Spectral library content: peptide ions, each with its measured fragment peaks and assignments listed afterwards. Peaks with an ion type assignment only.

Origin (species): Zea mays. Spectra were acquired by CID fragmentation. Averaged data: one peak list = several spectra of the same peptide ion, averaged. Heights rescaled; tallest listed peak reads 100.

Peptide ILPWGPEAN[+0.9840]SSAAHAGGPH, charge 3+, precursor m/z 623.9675
355.154;7 (int(GPEA))
367.166;14 (y4)
539.232;12 (y12++)
548.569;100 (y17+++)
567.241;11 (int(PWGPE))
567.324;12 (b5)
575.259;23 (y6)
603.747;11 (y13++)
652.277;37 (y14++)
671.784;8 (y15-H2O++)
680.786;58 (y15++)
773.825;21 (y16++)
804.359;19 (y9)
822.351;36 (y17++)
891.391;17 (y10)
1006.414;32 (y11)
1077.452;12 (y12)
Assignment confidence: 0.99

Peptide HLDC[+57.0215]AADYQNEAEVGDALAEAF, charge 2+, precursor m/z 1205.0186
366.161;17 (y3)
668.271;48 (b6)
736.344;76 (y7)
793.358;75 (y8)
892.444;26 (y9)
894.852;35 (b16++)
895.343;21 (b16++ M+1)
930.367;23 (b17++)
946.354;15 (b8)
978.400;29 (b18-NH3++)
986.913;32 (b18++)
1021.478;33 (y10)
1022.416;61 (b19++)
1022.928;100 (b19++ M+1)
1086.945;65 (b20++)
1092.488;24 (y11)
1122.455;39 (b21++)
1188.462;16 (b10)
Assignment confidence: 0.99